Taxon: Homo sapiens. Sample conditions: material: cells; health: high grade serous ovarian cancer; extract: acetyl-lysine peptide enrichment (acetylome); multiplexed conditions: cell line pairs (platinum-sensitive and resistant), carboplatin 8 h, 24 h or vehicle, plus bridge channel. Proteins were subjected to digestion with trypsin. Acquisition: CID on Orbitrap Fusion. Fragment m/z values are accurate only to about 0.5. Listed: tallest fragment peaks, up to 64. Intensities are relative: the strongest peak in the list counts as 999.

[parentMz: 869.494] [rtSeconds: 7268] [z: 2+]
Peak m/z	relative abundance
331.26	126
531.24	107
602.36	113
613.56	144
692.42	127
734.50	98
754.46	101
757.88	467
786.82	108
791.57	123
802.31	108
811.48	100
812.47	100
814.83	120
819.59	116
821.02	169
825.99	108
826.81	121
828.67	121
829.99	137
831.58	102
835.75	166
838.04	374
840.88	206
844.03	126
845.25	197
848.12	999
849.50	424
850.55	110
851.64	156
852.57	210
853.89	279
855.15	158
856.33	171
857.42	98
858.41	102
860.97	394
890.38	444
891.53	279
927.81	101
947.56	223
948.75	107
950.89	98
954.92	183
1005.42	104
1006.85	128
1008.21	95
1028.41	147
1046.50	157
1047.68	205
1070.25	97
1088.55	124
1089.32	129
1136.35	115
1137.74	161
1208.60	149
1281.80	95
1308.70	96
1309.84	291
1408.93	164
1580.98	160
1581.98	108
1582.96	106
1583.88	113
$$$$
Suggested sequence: [TMT6plex]-TVTAMDVVYALK[Acetyl]R [very high]
PTMs: a TMT 6/10/11-plex tag on the N-terminus and acetylation on K12 | Elemental formula: C75[13C]4H133N18[15N]O22S | Calculated monoisotopic mass: 1736.9698 Da | Backbone bonds with an ion: 8 of 12 | Protein: Histone H4 (H4C1, P62805) | Organism: Homo sapiens | Measured neutral mass: 1736.973 Da | Order taken from the database: Y9-R13
Peak identities:
* 331.26 = b1
* 531.24 = b3
* 602.36 = b4
* 692.42 = y5
* 791.57 = y6
* 848.12 = b6
* 890.38 = y7
* 891.53 = y7 M+1
* 947.56 = b7
* 948.75 = b7 M+1
* 1005.42 = y8
* 1028.41 = b8-H2O
* 1046.50 = b8
* 1136.35 = y9
* 1308.70 = y11